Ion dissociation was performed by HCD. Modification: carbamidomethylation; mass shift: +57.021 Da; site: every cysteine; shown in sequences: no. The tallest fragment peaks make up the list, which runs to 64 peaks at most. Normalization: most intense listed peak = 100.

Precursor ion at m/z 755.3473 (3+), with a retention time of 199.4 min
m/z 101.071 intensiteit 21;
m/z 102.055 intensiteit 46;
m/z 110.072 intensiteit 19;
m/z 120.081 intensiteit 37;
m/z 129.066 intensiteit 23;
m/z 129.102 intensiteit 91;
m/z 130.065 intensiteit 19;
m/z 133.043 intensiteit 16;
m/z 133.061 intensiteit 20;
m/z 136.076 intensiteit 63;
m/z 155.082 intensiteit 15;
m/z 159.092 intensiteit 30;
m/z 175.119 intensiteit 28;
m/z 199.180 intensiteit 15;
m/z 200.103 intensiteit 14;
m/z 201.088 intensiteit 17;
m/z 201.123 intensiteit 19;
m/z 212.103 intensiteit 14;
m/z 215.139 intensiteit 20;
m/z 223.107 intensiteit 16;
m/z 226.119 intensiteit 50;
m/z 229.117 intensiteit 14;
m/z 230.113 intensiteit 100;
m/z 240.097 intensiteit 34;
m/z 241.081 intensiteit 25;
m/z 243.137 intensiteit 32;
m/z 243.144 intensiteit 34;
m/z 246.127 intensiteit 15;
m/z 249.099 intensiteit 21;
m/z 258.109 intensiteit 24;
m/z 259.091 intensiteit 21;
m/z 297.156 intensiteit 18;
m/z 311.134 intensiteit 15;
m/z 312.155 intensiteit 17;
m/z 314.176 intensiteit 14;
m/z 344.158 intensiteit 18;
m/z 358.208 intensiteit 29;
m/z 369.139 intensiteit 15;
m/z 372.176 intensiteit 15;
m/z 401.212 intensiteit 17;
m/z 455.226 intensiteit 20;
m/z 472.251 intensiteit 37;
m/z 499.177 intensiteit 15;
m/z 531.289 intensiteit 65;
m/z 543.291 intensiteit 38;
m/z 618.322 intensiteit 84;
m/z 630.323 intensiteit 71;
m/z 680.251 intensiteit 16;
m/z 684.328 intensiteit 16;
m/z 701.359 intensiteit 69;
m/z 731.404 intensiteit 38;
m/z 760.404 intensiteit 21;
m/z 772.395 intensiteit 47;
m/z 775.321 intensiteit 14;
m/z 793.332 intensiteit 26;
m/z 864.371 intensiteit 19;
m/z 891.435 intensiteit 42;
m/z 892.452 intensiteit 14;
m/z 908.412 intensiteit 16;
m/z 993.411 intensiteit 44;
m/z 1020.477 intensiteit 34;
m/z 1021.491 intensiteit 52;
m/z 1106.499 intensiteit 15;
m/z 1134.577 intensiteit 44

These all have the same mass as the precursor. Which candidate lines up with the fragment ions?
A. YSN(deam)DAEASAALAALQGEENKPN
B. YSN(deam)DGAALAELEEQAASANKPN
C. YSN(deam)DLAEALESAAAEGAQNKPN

Which one? B, YSN(deam)DGAALAELEEQAASANKPN. The matched b and y ions number 5 for A, 14 for B and 5 for C.

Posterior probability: 0.99
Fragment assignments: y1 at 133.061, y2 at 230.113, y3 at 358.208, y4 at 472.251, y5 at 543.291, y6 at 630.323, y7 at 701.359, y8 at 772.395, y18++ at 892.452, b7 at 680.251, b8 at 793.332, b9 at 864.371, b10 at 993.411, b11 at 1106.499, y2-H2O at 212.103, y4-NH3 at 455.226, y7-NH3 at 684.328, b8-H2O at 775.321, a2 at 223.107, GAA internal at 200.103, ASAN internal at 344.158, ELE internal at 372.176, SANK internal at 401.212, imm. Q at 101.071, imm. E at 102.055, imm. Y at 136.076